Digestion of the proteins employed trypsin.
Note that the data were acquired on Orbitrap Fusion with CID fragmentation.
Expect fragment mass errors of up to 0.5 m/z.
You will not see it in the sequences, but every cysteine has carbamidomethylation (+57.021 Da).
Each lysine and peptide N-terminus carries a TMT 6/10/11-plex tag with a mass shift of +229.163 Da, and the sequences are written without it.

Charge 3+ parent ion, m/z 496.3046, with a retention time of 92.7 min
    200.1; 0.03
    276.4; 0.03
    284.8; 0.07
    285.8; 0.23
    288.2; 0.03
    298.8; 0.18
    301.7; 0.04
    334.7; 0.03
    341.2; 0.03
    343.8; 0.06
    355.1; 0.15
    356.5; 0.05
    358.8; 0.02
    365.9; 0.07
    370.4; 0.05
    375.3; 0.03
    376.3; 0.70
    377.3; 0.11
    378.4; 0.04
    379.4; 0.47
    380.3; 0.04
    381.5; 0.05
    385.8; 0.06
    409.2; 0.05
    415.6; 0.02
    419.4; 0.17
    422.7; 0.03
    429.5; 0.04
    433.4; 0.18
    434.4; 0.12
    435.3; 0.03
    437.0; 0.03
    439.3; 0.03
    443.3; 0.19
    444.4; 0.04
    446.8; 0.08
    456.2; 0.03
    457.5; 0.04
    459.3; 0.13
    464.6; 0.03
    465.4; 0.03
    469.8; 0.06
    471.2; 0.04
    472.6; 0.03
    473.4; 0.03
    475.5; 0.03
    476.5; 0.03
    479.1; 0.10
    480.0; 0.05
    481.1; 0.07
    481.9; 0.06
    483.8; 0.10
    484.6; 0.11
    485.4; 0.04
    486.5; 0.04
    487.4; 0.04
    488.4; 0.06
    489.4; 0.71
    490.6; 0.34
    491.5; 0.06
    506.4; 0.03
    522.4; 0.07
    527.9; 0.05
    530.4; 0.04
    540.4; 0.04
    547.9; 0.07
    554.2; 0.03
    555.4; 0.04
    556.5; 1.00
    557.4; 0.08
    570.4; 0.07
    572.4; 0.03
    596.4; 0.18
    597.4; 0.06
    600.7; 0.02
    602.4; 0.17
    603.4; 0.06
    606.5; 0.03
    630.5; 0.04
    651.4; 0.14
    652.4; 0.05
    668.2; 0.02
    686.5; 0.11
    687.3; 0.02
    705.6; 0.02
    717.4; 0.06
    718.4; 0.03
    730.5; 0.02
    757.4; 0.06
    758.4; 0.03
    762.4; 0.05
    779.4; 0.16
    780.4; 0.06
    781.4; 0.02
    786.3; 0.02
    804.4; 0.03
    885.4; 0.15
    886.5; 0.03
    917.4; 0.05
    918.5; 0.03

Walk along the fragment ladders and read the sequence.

The precursor is at m/z 496.3046, its charge is 3+, and its neutral mass is 1485.892 Da.

Reading from the C-terminal end, the y series starts at water plus a proton (19.018):
y1 376.3: +357.3 = K(+229.16)
y2 489.4: +113.1 = L/I
y3 602.4: +113.0 = L/I
y4 730.5: +128.1 = Q
From the last y ion to the whole peptide (MH+): 756.4 = a stretch of undetermined residues

b ladder, read from the N-terminal end, beginning with a proton (1.007):
b(n) 471.2: +470.2 = a gap consistent with L/I + Q, after taking off the terminal +229.16
b(n) 572.4: +101.2 = T
b(n) 686.5: +114.1 = possibly N, or G + G
b(n) 757.4: +70.9 = A
b(n) 885.4: +128.0 = Q
The last b ion falls 583.5 short of MH+ minus water, which corresponds to a stretch of undetermined residues

Combined: [gap 470.2]T[gap 114.1]AQLLK. These steps give only the mass of each gap. Mass does not tell L from I, so L stands for either.

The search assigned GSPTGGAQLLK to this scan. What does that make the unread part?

(+229.16)-GSP accounts for the 470.2 gap (calc. 470.269).
GG accounts for the 114.1 gap (calc. 114.043).
Whole peptide: calculated 1485.892 Da, measured 1485.892.

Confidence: 99%
Peak annotations:
- 376.3: y1
- 489.4: y2
- 602.4: y3
- 730.5: y4
- 471.2: b3
- 572.4: b4
- 686.5: b6
- 757.4: b7
- 379.4: b7(2+)
- 885.4: b8
- 556.5: b10(2+)
- 443.3: a3 or b8(2+)
- 377.3: y1 13C
- 603.4: y3 13C
- 687.3: b6 13C
- 758.4: b7 13C
- 886.5: b8 13C